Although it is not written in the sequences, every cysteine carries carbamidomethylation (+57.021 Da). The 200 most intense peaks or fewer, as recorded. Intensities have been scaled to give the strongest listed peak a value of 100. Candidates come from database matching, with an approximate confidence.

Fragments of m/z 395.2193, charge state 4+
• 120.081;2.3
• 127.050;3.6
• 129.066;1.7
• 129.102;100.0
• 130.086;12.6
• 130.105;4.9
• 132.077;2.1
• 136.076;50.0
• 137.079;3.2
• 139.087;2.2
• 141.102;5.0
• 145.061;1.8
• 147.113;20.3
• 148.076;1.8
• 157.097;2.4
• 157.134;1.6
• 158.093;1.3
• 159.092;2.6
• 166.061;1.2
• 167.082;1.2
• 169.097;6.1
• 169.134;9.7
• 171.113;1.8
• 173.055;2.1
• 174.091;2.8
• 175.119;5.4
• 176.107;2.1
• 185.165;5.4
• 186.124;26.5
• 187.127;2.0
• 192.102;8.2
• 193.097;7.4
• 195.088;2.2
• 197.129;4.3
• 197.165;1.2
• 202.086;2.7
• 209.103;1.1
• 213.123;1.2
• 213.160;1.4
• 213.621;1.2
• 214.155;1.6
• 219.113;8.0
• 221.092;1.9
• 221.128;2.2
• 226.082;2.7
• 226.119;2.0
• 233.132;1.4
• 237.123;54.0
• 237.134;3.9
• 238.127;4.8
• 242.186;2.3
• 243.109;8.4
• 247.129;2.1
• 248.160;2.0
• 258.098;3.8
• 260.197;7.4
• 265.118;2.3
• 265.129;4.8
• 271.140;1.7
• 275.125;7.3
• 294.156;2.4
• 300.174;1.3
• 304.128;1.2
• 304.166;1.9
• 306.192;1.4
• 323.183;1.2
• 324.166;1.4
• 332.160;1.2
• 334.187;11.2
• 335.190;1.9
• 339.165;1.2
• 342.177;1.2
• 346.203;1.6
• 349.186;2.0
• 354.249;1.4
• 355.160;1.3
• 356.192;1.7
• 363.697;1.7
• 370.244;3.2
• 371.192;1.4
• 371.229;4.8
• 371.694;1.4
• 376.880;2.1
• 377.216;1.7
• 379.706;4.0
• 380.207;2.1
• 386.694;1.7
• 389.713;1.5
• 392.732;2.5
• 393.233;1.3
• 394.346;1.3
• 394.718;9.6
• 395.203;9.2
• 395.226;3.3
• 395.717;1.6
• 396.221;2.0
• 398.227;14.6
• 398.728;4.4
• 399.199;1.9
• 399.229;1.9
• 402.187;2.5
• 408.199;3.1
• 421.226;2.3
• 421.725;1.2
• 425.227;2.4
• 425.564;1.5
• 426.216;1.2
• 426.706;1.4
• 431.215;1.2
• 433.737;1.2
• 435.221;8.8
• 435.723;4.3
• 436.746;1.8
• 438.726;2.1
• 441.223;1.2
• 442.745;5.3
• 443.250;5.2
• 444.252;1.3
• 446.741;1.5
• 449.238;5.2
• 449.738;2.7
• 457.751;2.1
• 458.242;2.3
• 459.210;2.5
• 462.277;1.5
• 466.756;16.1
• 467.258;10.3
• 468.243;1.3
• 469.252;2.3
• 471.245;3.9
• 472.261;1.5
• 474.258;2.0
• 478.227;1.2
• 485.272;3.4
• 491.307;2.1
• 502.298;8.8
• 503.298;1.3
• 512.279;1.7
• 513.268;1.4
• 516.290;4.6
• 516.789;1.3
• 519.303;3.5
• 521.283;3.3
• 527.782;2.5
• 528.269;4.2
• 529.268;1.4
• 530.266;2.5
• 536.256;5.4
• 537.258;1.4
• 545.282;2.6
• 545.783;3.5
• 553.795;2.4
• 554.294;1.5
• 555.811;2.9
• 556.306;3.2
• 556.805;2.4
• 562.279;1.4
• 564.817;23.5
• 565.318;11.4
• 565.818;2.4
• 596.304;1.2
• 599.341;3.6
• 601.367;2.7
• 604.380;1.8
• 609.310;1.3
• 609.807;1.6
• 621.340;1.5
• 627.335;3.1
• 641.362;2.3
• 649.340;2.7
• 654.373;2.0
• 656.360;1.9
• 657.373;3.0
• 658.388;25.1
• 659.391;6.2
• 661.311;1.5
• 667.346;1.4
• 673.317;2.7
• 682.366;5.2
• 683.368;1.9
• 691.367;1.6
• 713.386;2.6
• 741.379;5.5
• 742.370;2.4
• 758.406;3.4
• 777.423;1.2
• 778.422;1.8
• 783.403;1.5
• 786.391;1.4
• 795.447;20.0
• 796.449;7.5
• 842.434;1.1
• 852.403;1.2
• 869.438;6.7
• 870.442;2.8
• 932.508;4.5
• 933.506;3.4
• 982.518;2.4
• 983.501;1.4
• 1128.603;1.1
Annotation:
129.102	y1-18
130.086	y1-17
130.105	y1-18 13C
136.076	immonium Y
137.079	immonium Y 13C
147.113	y1
157.097	GV internal
169.134	PV-28 internal
186.124	GK internal
187.127	GK internal 13C
193.097	YG-28 internal
195.088	HG internal
197.129	PV internal
221.092	YG internal
237.123	a2
237.134	VH internal
238.127	a2 13C
242.186	y2-18
243.109	NQ internal
247.129	HH-28 internal
260.197	y2
265.118	b2
271.140	GVN internal
275.125	HH internal
294.156	HGV internal
304.128	b3-18
334.187	PVH internal
335.190	PVH internal 13C
342.177	VNQ internal
349.186	YGK internal
356.192	NQL internal
370.244	y3-18
371.229	y3-17
376.880	y10^3
377.216	y10^3 13C
389.713	y7-17^2
398.227	y7^2
398.728	y7^2 13C
399.199	GVNQ internal
399.229	y7^2 13C2
408.199	HGVN internal
431.215	VHHG internal
458.242	y8-17^2
466.756	y8^2
467.258	y8^2 13C
471.245	PVHH internal
485.272	y4-17
502.298	y4
503.298	y4 13C
516.290	y9^2
516.789	y9^2 13C
528.269	PVHHG internal
529.268	PVHHG internal 13C
530.266	b5-17
556.306	y10-17^2
556.805	y10-17^2 13C
564.817	y10^2
565.318	y10^2 13C
565.818	y10^2 13C2
601.367	y5
627.335	PVHHGV internal
641.362	y6-17
657.373	y12^2
658.388	y6
659.391	y6 13C
778.422	y7-17
795.447	y7
796.449	y7 13C
932.508	y8
933.506	y8 13C
Match: TYGKPVHHGVNQLK
Confidence: secure
Other candidates: none in contention
Mass error: +0.4 ppm; Cleavages seen: 10 of 13; Protein match: Large ribosomal subunit protein eL15 (RPL15, P61313); Protein positions: 80-93; Stretches of unproven order: T1-Y2, G3-K4, N11-Q12

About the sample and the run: The sample derives from Homo sapiens. Conditions of this sample: clinical group: histologically normal; time: fetal; material: liver; extract: basic reversed-phase peptide fractionation; method: basic reversed-phase fractionation, LTQ Orbitrap Elite; fraction: 27. Fragmentation used: HCD.